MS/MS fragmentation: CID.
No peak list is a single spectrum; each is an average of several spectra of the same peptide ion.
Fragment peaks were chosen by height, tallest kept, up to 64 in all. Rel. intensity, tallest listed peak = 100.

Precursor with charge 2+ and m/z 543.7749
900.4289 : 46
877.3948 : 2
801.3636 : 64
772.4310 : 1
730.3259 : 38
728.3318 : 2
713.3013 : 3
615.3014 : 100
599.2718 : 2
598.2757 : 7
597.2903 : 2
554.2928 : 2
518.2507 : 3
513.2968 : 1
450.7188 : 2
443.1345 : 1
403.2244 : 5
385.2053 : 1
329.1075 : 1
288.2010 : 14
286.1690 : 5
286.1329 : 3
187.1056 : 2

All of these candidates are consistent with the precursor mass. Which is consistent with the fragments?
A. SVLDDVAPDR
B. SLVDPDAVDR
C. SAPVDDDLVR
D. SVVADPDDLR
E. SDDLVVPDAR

Select D (SVVADPDDLR).

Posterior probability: 99%
Ion assignments: [(288.2010, "y2+ +LR"), (403.2244, "y3+ +D"), (518.2507, "y4+ +D"), (615.3014, "y5+ +P"), (730.3259, "y6+ +D"), (801.3636, "y7+ +A"), (900.4289, "y8+ +V"), (450.7188, "y8++"), (187.1056, "b2+ +SV"), (286.1690, "b3+ +V"), (597.2903, "y5-H2O+"), (598.2757, "y5-NH3+"), (713.3013, "y6-NH3+"), (286.1329, "int. VAD"), (385.2053, "int. VVAD"), (443.1345, "int. DPDD"), (599.2718, "y5-NH3+ 13C")]